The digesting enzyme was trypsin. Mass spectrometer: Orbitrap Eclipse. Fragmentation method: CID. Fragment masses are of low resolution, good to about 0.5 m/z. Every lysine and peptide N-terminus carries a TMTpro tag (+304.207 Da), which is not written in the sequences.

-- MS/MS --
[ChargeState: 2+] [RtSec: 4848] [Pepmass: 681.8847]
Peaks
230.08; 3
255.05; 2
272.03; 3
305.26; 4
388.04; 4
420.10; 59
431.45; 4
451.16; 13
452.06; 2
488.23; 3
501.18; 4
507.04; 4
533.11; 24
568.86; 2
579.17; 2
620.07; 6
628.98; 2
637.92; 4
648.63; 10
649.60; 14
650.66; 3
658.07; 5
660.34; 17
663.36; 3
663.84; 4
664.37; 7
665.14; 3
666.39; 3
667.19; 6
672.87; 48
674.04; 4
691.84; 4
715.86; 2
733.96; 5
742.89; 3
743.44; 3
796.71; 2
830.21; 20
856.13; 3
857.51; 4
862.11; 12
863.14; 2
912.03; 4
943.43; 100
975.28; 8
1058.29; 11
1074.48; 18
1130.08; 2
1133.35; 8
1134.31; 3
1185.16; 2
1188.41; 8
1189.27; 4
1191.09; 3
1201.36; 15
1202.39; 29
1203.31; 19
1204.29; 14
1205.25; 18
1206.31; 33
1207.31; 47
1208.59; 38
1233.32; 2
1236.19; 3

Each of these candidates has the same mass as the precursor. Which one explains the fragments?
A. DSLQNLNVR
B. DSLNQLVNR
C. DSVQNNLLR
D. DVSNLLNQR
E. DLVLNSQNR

B: DSLNQLVNR. Matched ions (b and y): 11 for A, 14 for B, 7 for C, 3 for D and 6 for E.

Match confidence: 99%
Annotated peaks:
| m/z | ion |
|---|---|
| 943.43 | y8 |
| 420.10 | b1 |
| 672.87 | p-H2O++ |
| 1074.48 | b7 |
| 862.11 | b5 |
| 975.28 | b6 |
| 1188.41 | b8 |
| 620.07 | b3 |
| 1189.27 | b8 13C |
| 388.04 | y3 |
| 501.18 | y4 |
| 507.04 | b2 |
| 272.03 | y2-NH3 |
| 863.14 | b5 13C |